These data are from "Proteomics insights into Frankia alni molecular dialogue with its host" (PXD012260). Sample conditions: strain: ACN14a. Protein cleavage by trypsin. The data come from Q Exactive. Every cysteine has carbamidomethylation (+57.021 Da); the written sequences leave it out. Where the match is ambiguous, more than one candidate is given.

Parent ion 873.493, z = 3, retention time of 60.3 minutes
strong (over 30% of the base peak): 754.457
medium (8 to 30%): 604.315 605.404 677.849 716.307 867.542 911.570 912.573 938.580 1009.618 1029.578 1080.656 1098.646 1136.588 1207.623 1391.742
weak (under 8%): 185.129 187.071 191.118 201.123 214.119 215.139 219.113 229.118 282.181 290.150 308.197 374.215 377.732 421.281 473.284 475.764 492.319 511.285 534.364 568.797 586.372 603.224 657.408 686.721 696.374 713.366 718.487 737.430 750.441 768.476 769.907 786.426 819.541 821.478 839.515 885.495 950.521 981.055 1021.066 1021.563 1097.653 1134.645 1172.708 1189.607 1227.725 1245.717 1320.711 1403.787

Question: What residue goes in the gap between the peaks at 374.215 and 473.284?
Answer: Observed 99.069, residue mass 99.068, matched to valine (V).

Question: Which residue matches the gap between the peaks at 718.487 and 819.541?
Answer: Measured gap 101.054 versus residue mass 101.048: a match to threonine (T).

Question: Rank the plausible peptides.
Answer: LAPPLILTDAEADAFAAALPAIVGAAR
Confidence in the match: very high, 99%
Close rivals: none found

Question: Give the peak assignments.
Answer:
185.129 b2
187.071 internal-DA
191.118 internal-AF-CO
214.119 internal-AAA
215.139 internal-LT
219.113 internal-AF
282.181 b3
290.150 internal-AFA
308.197 internal-PPL
374.215 y4
377.732 y8^2
421.281 internal-PPLI
473.284 y5
492.319 b5
534.364 internal-PPLIL
586.372 y6
605.404 b6
657.408 y7
718.487 b7
737.430 y8-NH3
754.457 y8
819.541 b8
867.542 y9
938.580 y10
1009.618 y11
1080.656 y12
1134.645 b11
1227.725 y13
1320.711 b13
1391.742 b14

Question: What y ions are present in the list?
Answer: y4, y5, y6, y7, y8, y9, y10, y11, y12 and y13.

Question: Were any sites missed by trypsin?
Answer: Missed sites: 0.

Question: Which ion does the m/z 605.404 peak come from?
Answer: The ion b6 accounts for m/z 605.404: the first 6 residues (LAPPLI), charge 1+.

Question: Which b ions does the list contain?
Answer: b2, b3, b5, b6, b7, b8, b11, b13 and b14.